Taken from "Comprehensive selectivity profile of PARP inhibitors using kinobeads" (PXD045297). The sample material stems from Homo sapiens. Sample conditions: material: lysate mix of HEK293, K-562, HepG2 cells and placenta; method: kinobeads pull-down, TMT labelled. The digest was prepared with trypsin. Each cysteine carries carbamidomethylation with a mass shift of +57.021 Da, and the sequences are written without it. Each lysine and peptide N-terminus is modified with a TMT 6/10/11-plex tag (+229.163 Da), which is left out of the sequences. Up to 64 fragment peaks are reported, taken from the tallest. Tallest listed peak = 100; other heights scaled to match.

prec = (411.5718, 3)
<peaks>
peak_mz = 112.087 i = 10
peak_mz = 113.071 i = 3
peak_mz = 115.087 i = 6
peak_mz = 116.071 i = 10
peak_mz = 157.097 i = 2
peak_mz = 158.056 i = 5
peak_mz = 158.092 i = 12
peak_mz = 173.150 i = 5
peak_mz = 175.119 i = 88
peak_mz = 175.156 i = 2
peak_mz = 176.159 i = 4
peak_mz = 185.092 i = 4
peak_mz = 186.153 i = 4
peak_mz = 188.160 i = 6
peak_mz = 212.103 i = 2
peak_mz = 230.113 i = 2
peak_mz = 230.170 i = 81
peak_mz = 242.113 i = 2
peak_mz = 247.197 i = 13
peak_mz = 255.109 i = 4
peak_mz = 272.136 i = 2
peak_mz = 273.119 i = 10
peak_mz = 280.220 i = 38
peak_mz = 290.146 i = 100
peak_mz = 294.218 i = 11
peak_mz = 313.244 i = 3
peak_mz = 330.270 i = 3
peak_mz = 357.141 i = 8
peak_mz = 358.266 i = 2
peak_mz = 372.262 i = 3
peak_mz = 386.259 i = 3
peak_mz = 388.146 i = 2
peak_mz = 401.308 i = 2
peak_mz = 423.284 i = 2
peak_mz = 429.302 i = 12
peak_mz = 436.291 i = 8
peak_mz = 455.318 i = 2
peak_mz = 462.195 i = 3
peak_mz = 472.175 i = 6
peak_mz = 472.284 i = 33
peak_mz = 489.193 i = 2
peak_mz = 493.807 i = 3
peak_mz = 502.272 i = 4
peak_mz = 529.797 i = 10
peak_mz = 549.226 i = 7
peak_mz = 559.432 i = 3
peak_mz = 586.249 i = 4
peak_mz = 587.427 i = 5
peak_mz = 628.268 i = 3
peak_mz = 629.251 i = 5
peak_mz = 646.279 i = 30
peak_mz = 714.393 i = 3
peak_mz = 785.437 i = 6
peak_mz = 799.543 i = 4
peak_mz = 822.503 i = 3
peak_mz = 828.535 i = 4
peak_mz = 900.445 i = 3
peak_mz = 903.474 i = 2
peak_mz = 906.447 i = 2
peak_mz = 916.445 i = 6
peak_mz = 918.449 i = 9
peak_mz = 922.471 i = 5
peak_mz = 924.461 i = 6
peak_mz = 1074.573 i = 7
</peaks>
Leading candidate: KPSGDDR
Probability: 99%
Other contenders: -
PTMs: only the fixed ones
Chemical formula: C46[13C]8H91N13[15N]2O17
Precursor error: +0.7 ppm
Species: Homo sapiens
Order not shown by the fragments: none
Fragment matches: [(112.087, "Imm-R-NH3"), (157.097, "int. PS-CO"), (158.092, "y1-NH3"), (175.119, "y1"), (185.092, "int. PS"), (230.170, "whole tag"), (242.113, "int. PSG"), (272.136, "y2-H2O"), (273.119, "y2-NH3"), (290.146, "y2"), (294.218, "b1²⁺"), (357.141, "int. PSGD"), (386.259, "b3²⁺"), (388.146, "y3-NH3"), (462.195, "y4"), (472.284, "b5²⁺"), (529.797, "b6²⁺"), (549.226, "y5"), (559.432, "a1"), (587.427, "b1"), (628.268, "y6-H2O"), (629.251, "y6-NH3"), (646.279, "y6"), (828.535, "b4")]